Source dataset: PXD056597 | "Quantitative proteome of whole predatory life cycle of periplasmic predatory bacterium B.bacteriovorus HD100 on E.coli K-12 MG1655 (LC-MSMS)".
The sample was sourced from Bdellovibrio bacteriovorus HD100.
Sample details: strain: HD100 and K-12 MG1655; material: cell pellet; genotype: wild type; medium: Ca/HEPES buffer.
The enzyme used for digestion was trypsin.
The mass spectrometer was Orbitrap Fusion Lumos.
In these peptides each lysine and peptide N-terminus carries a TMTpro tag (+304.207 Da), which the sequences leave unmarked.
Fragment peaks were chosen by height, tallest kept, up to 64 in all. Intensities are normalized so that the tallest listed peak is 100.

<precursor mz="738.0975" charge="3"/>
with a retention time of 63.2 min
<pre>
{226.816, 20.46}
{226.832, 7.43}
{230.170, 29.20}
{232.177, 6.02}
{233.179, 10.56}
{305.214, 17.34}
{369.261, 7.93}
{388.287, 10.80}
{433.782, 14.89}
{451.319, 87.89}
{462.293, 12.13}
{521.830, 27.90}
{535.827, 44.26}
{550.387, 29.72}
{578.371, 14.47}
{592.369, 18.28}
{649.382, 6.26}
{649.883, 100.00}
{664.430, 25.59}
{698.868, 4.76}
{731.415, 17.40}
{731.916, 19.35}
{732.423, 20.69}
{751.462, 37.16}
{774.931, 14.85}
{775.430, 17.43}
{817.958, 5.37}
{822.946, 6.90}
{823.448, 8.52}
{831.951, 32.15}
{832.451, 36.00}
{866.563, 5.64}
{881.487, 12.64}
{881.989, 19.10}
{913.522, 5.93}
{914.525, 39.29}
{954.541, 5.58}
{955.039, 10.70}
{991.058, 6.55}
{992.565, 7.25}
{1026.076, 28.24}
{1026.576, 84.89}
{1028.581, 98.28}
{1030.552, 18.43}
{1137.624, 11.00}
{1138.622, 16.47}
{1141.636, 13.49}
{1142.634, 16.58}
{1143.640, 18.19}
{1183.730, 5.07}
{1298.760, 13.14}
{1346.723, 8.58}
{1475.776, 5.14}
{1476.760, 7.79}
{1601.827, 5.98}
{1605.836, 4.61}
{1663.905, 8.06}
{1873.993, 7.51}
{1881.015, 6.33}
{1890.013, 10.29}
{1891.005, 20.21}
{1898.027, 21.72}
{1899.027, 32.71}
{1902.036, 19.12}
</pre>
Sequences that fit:
  KEGFIDYSNVK (high)
Elemental formula: C83[13C]21H165N17[15N]6O28
Calculated mass: 2211.2721 Da
Cleavages seen: 10 of 10
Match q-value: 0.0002
Protein match: Large ribosomal subunit protein uL24 (rplX, Q6MPB7)
Residues: 55-65
Residues whose order the peaks leave open: none
Peaks accounted for: y1 (451.319), y2 (550.387), y3 (664.430), y4 (751.462), y5 (914.525), y7 (1142.634), y9 (1346.723), y10 (1475.776), b1++ (369.261), b2 (866.563), b2++ (433.782), b3++ (462.293), b4++ (535.827), b5 (1183.730), b5++ (592.369), b6 (1298.760), b6++ (649.883), b7++ (731.415), b8++ (774.931), b9++ (831.951), b10++ (881.487), b9-H2O++ (822.946), parent-NH3+++ (732.423), whole tag (305.214), b7++ isotope (731.916), b8++ isotope (775.430), b9-H2O++ isotope (823.448), b9++ isotope (832.451), b10++ isotope (881.989), y7 isotope (1143.640)